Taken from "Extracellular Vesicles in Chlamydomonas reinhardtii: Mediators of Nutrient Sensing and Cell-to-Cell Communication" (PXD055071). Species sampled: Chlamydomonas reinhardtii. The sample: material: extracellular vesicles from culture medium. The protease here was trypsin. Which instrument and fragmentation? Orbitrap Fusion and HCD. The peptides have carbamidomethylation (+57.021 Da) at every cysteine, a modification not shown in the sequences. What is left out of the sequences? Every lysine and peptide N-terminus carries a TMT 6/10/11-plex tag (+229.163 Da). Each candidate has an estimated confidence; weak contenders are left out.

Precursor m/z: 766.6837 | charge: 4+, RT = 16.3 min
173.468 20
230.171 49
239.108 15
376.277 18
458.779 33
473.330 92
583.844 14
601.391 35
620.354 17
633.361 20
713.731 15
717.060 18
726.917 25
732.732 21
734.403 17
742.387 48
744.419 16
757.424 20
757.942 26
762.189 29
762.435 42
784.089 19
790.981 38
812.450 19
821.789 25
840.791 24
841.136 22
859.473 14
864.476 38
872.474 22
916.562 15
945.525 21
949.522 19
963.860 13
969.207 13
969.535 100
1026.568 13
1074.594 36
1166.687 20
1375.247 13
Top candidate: EAEKPPEEDGKPGSGPGLGAPK
Confidence: 0.99
Other contenders: none found
Modified residues: only the fixed ones
Error: -0.1 ppm
Bond coverage: 12 of 21
From protein: Eukaryotic translation initiation factor 3 subunit G (CHLRE_06g269450v5, A0A2K3DN75)
Residues: 153-174
Species: Chlamydomonas reinhardtii
Measured neutral mass: 3062.706 Da
Order not fixed by the main ion series: E1-K4, P5-E7, E8-D9, G10-K11, P12-G13, P16-G17
Identified fragments: 230.171 [tag ion], 376.277 [y1], 458.779 [b4++], 473.330 [y2], 583.844 [y11++], 601.391 [y4], 620.354 [b7++], 633.361 [b11+++], 713.731 [b14+++], 732.732 [b15+++], 742.387 [b9++], 762.189 [parent-H2O++++], 762.435 [parent-NH3++++], 784.089 [b17+++], 790.981 [y13++], 821.789 [b18+++], 840.791 [b19+++], 864.476 [b20+++], 916.562 [b4], 949.522 [b11++], 1026.568 [b13++], 1074.594 [y18++], 1166.687 [y11]